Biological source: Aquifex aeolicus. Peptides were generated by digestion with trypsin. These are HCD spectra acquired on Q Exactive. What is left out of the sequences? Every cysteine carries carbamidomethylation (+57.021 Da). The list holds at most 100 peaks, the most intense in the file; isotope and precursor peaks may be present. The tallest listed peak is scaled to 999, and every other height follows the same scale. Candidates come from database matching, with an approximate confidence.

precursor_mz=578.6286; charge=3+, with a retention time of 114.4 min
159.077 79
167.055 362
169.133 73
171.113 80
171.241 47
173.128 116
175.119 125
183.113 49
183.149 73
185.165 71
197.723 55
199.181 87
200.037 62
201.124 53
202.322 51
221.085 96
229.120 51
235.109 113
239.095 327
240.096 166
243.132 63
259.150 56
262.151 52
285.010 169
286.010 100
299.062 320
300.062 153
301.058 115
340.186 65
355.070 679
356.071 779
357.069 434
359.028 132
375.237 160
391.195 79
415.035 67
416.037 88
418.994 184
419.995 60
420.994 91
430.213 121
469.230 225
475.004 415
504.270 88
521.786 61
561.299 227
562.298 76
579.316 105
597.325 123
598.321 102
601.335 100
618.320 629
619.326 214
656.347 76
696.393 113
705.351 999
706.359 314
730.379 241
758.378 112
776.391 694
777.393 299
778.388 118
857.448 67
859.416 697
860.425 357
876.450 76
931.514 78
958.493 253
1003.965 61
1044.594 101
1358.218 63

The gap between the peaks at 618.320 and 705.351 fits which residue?
They sit 87.031 apart, and that matches serine (S) (residue mass 87.032).

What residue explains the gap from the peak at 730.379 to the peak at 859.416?
The residue matching the gap of 129.037 is glutamate (E), residue mass 129.043.

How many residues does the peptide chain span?
A total of 16 residues.

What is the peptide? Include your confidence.
- DFKPLEEVASGGELSR: very strong

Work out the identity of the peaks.
- internal AS, 159.08
- internal VA, 171.11
- internal LS-CO, 173.13
- y1, 175.12
- internal LS-H2O, 183.11
- internal LS, 201.12
- internal EV, 229.12
- a2, 235.11
- internal LE, 243.13
- y2, 262.15
- internal PLE, 340.19
- y3, 375.24
- b3, 391.20
- b7²⁺, 430.21
- internal PLEE, 469.23
- y4, 504.27
- y5, 561.30
- y5+i, 562.30
- b5, 601.34
- y6, 618.32
- y6+i, 619.33
- y7, 705.35
- y7+i, 706.36
- b6, 730.38
- y8-H2O, 758.38
- y8, 776.39
- y8+i, 777.39
- y9-H2O, 857.45
- b7, 859.42
- b7+i, 860.43
- b8, 958.49